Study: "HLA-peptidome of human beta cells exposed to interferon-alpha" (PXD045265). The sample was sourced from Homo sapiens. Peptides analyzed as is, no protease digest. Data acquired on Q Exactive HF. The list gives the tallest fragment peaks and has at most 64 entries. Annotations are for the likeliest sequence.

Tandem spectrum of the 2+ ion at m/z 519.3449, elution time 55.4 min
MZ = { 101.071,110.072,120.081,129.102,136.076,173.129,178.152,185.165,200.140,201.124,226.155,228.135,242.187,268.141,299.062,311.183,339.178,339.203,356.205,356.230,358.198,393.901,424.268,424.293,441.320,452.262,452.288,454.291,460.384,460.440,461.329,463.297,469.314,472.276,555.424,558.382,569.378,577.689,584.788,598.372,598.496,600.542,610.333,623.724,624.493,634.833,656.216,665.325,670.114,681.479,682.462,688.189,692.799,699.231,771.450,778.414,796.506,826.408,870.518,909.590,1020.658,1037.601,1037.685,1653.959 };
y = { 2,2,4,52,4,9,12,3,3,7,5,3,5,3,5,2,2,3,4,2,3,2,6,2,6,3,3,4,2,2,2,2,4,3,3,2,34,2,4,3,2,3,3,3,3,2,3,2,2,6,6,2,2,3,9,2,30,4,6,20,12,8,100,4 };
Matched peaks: 226.155: b4-H2O(2+); 242.187: b2; 339.203: b3-NH3; 356.230: b3; 441.320: a4; 452.288: b4-NH3; 469.314: b4; 569.378: y5; 682.462: y6; 796.506: y7; 909.590: y8; 1037.685: p
Best match: KLNIPAILR [0.99]
Monoisotopic mass: 1036.6757 Da | Precursor mass error: -0.4 ppm | Share of listed intensity explained: 47% | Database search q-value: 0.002 | Protein match: PHD finger protein 14 (PHF14, O94880)